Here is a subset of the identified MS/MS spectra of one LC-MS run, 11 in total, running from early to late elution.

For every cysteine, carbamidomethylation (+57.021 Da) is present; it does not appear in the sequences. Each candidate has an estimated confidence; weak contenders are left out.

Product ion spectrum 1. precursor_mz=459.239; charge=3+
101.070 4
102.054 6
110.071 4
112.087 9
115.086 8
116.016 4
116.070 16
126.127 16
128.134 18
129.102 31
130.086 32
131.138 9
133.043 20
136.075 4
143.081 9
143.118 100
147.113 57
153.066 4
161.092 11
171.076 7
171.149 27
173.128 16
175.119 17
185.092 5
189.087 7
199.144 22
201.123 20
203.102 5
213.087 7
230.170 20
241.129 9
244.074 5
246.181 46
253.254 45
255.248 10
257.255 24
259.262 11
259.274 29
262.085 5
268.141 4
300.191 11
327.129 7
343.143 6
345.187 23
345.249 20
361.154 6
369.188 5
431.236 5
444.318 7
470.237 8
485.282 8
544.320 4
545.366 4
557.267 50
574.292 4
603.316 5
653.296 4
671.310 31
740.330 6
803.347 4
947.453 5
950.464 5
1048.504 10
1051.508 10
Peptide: STRPDNCTVVVK (prob. 99%)
Modifications: only the fixed ones | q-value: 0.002 | Protein: RRM domain-containing protein (MGAL_10B088761, A0A8B6H7K9) | Measured neutral mass: 1374.695 Da
Peak identities:
m/z 112.087: Imm-R-NH3
m/z 129.102: y(1)-H2O
m/z 130.086: y(1)-NH3
m/z 133.043: Imm-C(cam)
m/z 147.113: y(1)
m/z 161.092: a(2)
m/z 171.076: b(2)-H2O
m/z 173.128: y(3)^2
m/z 189.087: b(2)
m/z 246.181: y(2)
m/z 300.191: TVV internal
m/z 327.129: PDN internal
m/z 343.143: CTV-H2O internal
m/z 345.187: b(3)
m/z 345.249: y(3)
m/z 361.154: CTV internal
m/z 369.188: RPD internal
m/z 444.318: y(4)
m/z 470.237: TRPD internal
m/z 545.366: y(5)
m/z 557.267: b(5)
m/z 653.296: b(6)-H2O
m/z 671.310: b(6)

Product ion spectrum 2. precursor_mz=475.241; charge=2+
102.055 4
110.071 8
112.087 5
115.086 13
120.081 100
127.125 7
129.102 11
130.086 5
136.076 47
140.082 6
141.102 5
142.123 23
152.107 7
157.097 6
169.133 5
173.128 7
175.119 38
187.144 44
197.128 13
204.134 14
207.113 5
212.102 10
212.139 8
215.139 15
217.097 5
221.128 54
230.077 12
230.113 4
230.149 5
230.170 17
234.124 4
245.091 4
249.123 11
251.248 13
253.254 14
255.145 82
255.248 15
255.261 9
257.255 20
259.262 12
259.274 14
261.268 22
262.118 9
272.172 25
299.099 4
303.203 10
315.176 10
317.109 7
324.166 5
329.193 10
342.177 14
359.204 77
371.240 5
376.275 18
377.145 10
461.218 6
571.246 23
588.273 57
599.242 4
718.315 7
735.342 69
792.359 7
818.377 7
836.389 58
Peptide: ITFNDSPR (prob. 99%)
Modifications: none | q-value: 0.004 | Protein: Plasminogen activator inhibitor 1 RNA-binding protein (MGAL_10B051678, A0A8B6ETX6) | Measured neutral mass: 948.467 Da
Peak identities:
m/z 112.087: Imm-R-NH3
m/z 120.081: Imm-F
m/z 175.119: y(1)
m/z 187.144: a(2)
m/z 197.128: b(2)-H2O
m/z 215.139: b(2)
m/z 221.128: TF-CO internal
m/z 230.077: ND internal
m/z 234.124: FN-CO internal
m/z 249.123: TF internal
m/z 255.145: y(2)-NH3
m/z 262.118: FN internal
m/z 272.172: y(2)
m/z 299.099: NDS-H2O internal
m/z 317.109: NDS internal
m/z 342.177: y(3)-NH3
m/z 359.204: y(3)
m/z 377.145: FND internal
m/z 571.246: y(5)-NH3
m/z 588.273: y(5)
m/z 718.315: y(6)-NH3
m/z 735.342: y(6)
m/z 818.377: y(7)-H2O
m/z 836.389: y(7)

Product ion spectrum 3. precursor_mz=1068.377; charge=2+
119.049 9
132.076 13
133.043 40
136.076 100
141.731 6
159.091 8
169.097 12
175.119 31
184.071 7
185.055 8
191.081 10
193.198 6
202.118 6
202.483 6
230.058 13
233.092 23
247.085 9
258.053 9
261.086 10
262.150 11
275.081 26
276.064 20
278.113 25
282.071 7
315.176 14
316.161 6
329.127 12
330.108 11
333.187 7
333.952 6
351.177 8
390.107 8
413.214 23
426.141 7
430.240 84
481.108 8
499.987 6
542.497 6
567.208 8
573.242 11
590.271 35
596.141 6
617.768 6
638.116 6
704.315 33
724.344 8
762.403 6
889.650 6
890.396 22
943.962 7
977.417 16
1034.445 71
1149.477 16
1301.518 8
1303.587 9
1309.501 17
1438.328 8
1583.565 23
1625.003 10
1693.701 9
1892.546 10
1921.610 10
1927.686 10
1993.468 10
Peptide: YNCDCNCDGSWNCPASR (prob. 99%)
Modifications: only the fixed ones | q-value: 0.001 | Protein: Uncharacterized protein (MGAL_10B054671, A0A8B6E647) | Measured neutral mass: 2134.739 Da
Peak identities:
m/z 133.043: Imm-C(cam)
m/z 136.076: Imm-Y
m/z 159.091: Imm-W
m/z 169.097: PA internal
m/z 175.119: y(1)
m/z 247.085: NC-CO internal
m/z 261.086: b(2)-NH3
m/z 262.150: y(2)
m/z 275.081: NC internal
m/z 276.064: CD internal
m/z 278.113: b(2)
m/z 315.176: y(3)-H2O
m/z 316.161: y(3)-NH3
m/z 329.127: CPA internal
m/z 333.187: y(3)
m/z 390.107: NCD internal
m/z 413.214: y(4)-NH3
m/z 430.240: y(4)
m/z 573.242: y(5)-NH3
m/z 590.271: y(5)
m/z 704.315: y(6)
m/z 890.396: y(7)
m/z 977.417: y(8)
m/z 1034.445: y(9)
m/z 1149.477: y(10)
m/z 1309.501: y(11)
m/z 1583.565: y(13)

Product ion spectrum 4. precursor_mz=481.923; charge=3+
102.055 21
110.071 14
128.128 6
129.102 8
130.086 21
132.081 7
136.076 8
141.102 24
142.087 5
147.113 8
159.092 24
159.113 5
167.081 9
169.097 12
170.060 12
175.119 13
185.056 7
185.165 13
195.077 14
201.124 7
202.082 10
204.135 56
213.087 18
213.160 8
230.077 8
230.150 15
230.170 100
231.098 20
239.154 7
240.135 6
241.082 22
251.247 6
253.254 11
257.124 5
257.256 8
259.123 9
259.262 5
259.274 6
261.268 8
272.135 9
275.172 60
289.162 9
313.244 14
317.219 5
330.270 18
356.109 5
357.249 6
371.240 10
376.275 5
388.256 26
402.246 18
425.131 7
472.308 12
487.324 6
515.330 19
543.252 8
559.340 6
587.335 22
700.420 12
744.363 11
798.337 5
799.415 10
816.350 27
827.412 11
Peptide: QREEASDILLNR (prob. 90%)
Modifications: none | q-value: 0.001 | Protein: Myosin I (MGAL_10B069192, A0A8B6C3L8) | Measured neutral mass: 1442.747 Da
Peak identities:
m/z 102.055: Imm-E
m/z 175.119: y(1)
m/z 272.135: y(2)-NH3
m/z 289.162: y(2)
m/z 402.246: y(3)
m/z 515.330: y(4)
m/z 543.252: b(4)
m/z 798.337: b(7)-H2O
m/z 816.350: b(7)

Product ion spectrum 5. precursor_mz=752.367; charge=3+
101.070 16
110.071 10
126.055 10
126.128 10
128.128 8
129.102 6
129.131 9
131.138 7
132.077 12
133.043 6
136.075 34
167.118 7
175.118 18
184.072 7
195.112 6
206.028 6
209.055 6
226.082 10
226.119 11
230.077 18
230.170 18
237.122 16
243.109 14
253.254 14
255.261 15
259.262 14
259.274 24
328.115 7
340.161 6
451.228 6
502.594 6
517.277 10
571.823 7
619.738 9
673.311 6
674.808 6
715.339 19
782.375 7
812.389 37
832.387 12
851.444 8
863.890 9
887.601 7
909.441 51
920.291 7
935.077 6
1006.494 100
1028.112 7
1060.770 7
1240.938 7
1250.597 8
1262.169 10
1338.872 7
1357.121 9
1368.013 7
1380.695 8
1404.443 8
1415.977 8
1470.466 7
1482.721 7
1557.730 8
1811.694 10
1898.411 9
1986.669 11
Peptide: NQPPPPQQYAQPPPPQEADR (prob. 90%)
Modifications: none | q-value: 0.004 | Protein: Nebulin (MGAL_10B004626, A0A8B6GWS1) | Measured neutral mass: 2254.079 Da
Peak identities:
m/z 101.070: Imm-Q
m/z 136.075: Imm-Y
m/z 175.118: y(1)
m/z 226.082: b(2)-NH3
m/z 243.109: b(2)
m/z 340.161: b(3)
m/z 451.228: PPQQ internal
m/z 517.277: PPPPQ internal
m/z 715.339: y(6)
m/z 812.389: y(7)
m/z 909.441: y(8)
m/z 1006.494: y(9)

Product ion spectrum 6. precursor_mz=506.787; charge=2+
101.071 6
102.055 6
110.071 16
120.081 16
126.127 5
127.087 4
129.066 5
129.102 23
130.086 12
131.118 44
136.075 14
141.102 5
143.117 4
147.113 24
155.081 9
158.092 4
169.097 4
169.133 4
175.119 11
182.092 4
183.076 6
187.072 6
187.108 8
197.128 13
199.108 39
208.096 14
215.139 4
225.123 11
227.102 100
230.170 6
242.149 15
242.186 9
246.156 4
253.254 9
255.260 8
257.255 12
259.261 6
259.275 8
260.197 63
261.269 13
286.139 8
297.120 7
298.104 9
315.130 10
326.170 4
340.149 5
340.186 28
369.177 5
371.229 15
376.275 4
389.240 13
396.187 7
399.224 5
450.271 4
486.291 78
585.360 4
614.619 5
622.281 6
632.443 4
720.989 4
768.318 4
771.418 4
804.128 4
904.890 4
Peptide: LQADVPELK (prob. 99%)
Modifications: none | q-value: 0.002 | Protein: IST1 homolog (MGAL_10B034749, A0A8B6EWB6) | Measured neutral mass: 1011.559 Da
Peak identities:
m/z 101.071: Imm-Q
m/z 102.055: Imm-E
m/z 129.102: y(1)-H2O
m/z 130.086: y(1)-NH3
m/z 147.113: y(1)
m/z 225.123: b(2)-NH3
m/z 242.149: b(2)
m/z 242.186: y(2)-H2O
m/z 260.197: y(2)
m/z 286.139: ADV internal
m/z 315.130: QAD internal
m/z 326.170: VPE internal
m/z 340.186: PEL internal
m/z 371.229: y(3)-H2O
m/z 389.240: y(3)
m/z 486.291: y(4)
m/z 585.360: y(5)
m/z 771.418: y(7)

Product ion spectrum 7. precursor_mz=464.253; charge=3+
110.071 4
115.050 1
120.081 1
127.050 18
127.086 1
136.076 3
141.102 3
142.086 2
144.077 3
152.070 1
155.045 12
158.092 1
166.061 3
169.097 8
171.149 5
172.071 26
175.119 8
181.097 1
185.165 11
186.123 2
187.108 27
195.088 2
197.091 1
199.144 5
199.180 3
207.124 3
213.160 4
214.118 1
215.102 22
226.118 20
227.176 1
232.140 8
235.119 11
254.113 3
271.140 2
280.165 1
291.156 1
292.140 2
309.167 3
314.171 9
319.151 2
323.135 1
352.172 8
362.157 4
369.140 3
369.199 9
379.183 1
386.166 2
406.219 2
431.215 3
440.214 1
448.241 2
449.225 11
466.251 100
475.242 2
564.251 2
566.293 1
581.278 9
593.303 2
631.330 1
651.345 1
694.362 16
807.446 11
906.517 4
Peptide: GNVDVVILDPHGR (prob. 99%)
Modifications: none | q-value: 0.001 | Protein: Calponin-homology (CH) domain-containing protein (MGAL_10B092334B, A0A8B6CEG0) | Measured neutral mass: 1389.737 Da
Peak identities:
m/z 110.071: Imm-H
m/z 144.077: a(2)
m/z 155.045: b(2)-NH3
m/z 158.092: y(1)-NH3
m/z 171.149: VV-CO internal
m/z 172.071: b(2)
m/z 175.119: y(1)
m/z 185.165: VI-CO internal
m/z 186.123: NV-CO internal
m/z 187.108: VD-CO internal
m/z 195.088: HG internal
m/z 199.144: VV internal
m/z 199.180: IL-CO internal
m/z 207.124: PH-CO internal
m/z 213.160: VI internal
m/z 214.118: NV internal
m/z 215.102: VD internal
m/z 227.176: IL internal
m/z 232.140: y(2)
m/z 235.119: PH internal
m/z 254.113: b(3)-NH3
m/z 271.140: b(3)
m/z 292.140: PHG internal
m/z 314.171: VDV internal
m/z 352.172: y(3)-NH3
m/z 369.140: b(4)-NH3
m/z 369.199: y(3)
m/z 386.166: b(4)
m/z 448.241: y(4)-H2O
m/z 449.225: y(4)-NH3
m/z 466.251: y(4)
m/z 564.251: y(5)-NH3
m/z 566.293: b(6)-H2O
m/z 581.278: y(5)
m/z 694.362: y(6)
m/z 807.446: y(7)
m/z 906.517: y(8)

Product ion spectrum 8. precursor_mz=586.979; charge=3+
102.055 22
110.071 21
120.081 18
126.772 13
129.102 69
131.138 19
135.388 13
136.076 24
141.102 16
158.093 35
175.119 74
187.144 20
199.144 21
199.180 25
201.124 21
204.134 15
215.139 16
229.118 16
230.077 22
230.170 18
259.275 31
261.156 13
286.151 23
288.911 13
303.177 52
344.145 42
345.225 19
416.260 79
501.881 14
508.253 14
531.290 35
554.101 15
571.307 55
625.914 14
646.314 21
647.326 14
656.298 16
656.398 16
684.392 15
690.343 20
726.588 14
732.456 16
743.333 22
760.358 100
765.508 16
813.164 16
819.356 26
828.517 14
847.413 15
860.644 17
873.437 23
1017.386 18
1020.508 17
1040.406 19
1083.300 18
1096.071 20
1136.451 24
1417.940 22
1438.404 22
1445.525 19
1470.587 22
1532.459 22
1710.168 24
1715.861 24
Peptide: KVVEDITTINDDIGAR (prob. 99%)
Modifications: none | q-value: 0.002 | Protein: Parvin (MGAL_10B016136, A0A8B6E2B2) | Measured neutral mass: 1757.915 Da
Peak identities:
m/z 102.055: Imm-E
m/z 158.093: y(1)-NH3
m/z 175.119: y(1)
m/z 286.151: y(3)-NH3
m/z 303.177: y(3)
m/z 344.145: VED internal
m/z 416.260: y(4)
m/z 531.290: y(5)
m/z 571.307: b(5)
m/z 646.314: y(6)
m/z 656.398: a(6)
m/z 684.392: b(6)
m/z 743.333: y(7)-NH3
m/z 760.358: y(7)
m/z 873.437: y(8)

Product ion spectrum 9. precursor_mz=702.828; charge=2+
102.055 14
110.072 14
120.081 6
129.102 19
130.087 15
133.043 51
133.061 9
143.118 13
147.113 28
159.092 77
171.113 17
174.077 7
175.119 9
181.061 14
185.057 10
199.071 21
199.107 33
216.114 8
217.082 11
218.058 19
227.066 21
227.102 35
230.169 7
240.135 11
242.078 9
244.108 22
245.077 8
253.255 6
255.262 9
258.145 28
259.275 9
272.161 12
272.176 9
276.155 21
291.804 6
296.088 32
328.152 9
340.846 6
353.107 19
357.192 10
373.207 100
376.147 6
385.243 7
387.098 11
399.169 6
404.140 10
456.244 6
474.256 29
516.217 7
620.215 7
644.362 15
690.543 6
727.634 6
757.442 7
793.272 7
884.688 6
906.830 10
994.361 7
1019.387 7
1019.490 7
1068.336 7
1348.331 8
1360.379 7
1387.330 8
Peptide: EDCGWIGITPEK (prob. 99%)
Modifications: only the fixed ones | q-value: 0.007 | Protein: P-type domain-containing protein (MGAL_10B015220, A0A8B6D9K2) | Measured neutral mass: 1403.641 Da
Peak identities:
m/z 102.055: a(1)
m/z 129.102: y(1)-H2O
m/z 130.087: y(1)-NH3
m/z 133.043: Imm-C(cam)
m/z 147.113: y(1)
m/z 159.092: Imm-W
m/z 217.082: a(2)
m/z 227.066: b(2)-H2O
m/z 245.077: b(2)
m/z 258.145: y(2)-H2O
m/z 272.161: GIT internal
m/z 276.155: y(2)
m/z 328.152: TPE internal
m/z 357.192: GWI internal
m/z 373.207: y(3)
m/z 385.243: IGIT internal
m/z 387.098: b(3)-H2O
m/z 404.140: CGW internal
m/z 456.244: y(4)-H2O
m/z 474.256: y(4)
m/z 644.362: y(6)
m/z 757.442: y(7)

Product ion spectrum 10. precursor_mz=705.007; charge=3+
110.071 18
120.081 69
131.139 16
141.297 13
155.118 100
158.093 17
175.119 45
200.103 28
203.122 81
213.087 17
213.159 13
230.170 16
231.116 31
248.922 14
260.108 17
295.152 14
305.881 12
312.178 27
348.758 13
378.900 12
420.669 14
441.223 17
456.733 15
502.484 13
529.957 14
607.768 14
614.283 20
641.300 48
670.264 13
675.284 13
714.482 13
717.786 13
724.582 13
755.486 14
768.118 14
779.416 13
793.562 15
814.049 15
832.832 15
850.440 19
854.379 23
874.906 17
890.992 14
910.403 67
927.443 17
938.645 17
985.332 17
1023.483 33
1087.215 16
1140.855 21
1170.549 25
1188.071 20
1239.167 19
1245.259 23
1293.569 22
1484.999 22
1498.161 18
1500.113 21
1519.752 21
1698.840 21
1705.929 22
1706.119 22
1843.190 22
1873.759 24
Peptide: VMAGALEGDVFLGPDAEEHR (prob. 90%)
Modifications: none | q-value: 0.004 | Protein: Centractin (MGAL_10B091562, A0A8B6FXI7) | Measured neutral mass: 2111.999 Da
Peak identities:
m/z 110.071: Imm-H
m/z 120.081: Imm-F
m/z 158.093: y(1)-NH3
m/z 175.119: y(1)
m/z 200.103: AGA internal
m/z 203.122: a(2)
m/z 231.116: b(2)
m/z 260.108: MAG internal
m/z 295.152: y(2)-NH3
m/z 312.178: y(2)
m/z 441.223: y(3)
m/z 641.300: y(5)
m/z 910.403: y(8)
m/z 1023.483: y(9)
m/z 1170.549: y(10)

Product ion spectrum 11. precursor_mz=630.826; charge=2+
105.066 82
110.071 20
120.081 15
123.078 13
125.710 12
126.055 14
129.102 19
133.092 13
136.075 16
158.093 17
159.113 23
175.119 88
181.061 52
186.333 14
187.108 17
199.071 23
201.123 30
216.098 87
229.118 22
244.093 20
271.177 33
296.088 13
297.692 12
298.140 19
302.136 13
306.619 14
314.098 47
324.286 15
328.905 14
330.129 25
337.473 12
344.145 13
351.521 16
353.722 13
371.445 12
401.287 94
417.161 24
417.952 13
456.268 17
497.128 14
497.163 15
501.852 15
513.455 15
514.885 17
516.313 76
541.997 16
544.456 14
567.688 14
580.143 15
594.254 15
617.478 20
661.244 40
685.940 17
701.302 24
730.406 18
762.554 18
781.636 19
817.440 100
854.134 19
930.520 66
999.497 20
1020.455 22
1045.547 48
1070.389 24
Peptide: SQDISVDDLLR (prob. 99%)
Modifications: none | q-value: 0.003 | Protein: Vacuolar-sorting protein SNF8 (MGAL_10B029020, A0A8B6HUH2) | Measured neutral mass: 1259.637 Da
Peak identities:
m/z 158.093: y(1)-NH3
m/z 159.113: SV-CO internal
m/z 175.119: y(1)
m/z 187.108: SV internal
m/z 199.071: b(2)-NH3
m/z 201.123: IS internal
m/z 216.098: b(2)
m/z 229.118: DI internal
m/z 244.093: QD internal
m/z 271.177: y(2)-NH3
m/z 302.136: SVD internal
m/z 314.098: b(3)-NH3
m/z 330.129: VDD internal
m/z 344.145: DDL internal
m/z 401.287: y(3)
m/z 417.161: SVDD internal
m/z 516.313: y(4)
m/z 730.406: y(6)
m/z 817.440: y(7)
m/z 930.520: y(8)
m/z 1045.547: y(9)

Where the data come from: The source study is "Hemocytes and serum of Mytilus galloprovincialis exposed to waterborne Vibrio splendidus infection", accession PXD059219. The analysed material came from Mytilus galloprovincialis. Experimental condition: run type: fraction series; material: hemocytes; tmt mix: 5 control and 5 Vibrio splendidus infected pools; fraction: high pH fraction 1. The protease used was trypsin. The mass spectrometer was LTQ Orbitrap Elite.